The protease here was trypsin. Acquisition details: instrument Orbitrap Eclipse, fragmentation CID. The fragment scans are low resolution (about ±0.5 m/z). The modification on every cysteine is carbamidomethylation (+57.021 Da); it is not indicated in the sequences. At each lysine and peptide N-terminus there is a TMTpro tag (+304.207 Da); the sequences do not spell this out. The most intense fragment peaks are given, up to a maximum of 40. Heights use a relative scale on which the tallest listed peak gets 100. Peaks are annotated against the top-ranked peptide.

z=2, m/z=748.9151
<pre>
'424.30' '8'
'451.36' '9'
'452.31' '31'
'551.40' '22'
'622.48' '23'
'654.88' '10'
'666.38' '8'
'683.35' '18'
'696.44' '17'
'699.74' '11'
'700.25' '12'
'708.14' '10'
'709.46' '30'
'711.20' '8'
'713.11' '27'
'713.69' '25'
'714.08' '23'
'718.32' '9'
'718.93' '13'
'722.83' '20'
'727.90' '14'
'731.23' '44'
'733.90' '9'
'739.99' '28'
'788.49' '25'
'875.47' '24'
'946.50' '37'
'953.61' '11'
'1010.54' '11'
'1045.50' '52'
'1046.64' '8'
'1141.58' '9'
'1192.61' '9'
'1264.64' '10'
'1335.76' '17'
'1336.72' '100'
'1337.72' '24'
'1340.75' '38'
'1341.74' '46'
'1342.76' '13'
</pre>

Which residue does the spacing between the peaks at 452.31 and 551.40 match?
The interval measures 99.09 and matches valine (V), residue mass 99.07.

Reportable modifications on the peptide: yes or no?
No modifications to list.

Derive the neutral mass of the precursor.
It comes to 1495.816 Da, via (m/z − 1.00728) × 2.

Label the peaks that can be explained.
1045.50 y11; 946.50 y10; 452.31 b1; 709.46 b4; 739.99 precursor-H2O++; 788.49 b5-H2O or y8; 875.47 y9; 622.48 b3; 551.40 b2; 1010.54 b7; 953.61 b6; 424.30 a1; 1046.64 y11 isotope

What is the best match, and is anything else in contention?
FVASPFGPAGSR
Confidence in the match: 0.99